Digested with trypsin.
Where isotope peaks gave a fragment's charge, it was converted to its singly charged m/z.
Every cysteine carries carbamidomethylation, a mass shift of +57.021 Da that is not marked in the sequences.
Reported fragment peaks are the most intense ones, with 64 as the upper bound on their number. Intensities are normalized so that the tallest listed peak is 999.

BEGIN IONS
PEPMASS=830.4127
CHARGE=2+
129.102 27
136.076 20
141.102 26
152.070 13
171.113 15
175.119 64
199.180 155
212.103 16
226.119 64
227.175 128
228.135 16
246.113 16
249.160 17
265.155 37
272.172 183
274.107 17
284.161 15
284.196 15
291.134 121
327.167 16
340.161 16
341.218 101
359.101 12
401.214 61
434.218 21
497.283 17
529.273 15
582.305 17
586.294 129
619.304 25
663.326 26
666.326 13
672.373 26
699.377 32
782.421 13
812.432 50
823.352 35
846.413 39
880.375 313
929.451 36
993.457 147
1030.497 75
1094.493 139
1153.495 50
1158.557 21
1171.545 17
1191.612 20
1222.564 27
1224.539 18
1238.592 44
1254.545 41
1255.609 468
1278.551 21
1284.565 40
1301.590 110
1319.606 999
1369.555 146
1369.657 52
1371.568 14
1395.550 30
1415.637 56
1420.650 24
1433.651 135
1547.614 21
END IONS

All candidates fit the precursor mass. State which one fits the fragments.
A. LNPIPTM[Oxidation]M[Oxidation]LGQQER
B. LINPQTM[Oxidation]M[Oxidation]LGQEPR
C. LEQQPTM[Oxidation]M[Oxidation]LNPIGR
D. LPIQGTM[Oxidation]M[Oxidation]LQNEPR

Option B: LINPQTM[Oxidation]M[Oxidation]LGQEPR. How many b and y ions match? 3 for A, 14 for B, 1 for C and 3 for D.

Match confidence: 0.99
Peak assignments:
| m/z | ion |
|---|---|
| 1319.606 | y11 |
| 1255.609 | y11-CH4SO |
| 272.172 | y2 |
| 199.180 | a2 |
| 993.457 | y8 |
| 1094.493 | y9 |
| 1433.651 | y12 |
| 586.294 | y5 |
| 227.175 | b2 |
| 1301.590 | y11-H2O |
| 341.218 | b3 |
| 1030.497 | y9-CH4SO |
| 175.119 | y1 |
| 226.119 | internal-PQ |
| 401.214 | y3 |
| 1415.637 | y12-H2O |
| 1369.657 | y12-CH4SO |
| 846.413 | y7 |
| 929.451 | y8-CH4SO |
| 699.377 | y6 |
| 1222.564 | y10 |
| 1158.557 | y10-CH4SO |
| 228.135 | internal-IN |
| 340.161 | internal-NPQ |
| 212.103 | internal-NP |
| 327.167 | internal-PQT |
| 171.113 | internal-LG |
| 529.273 | y4 |
| 782.421 | y7-CH4SO |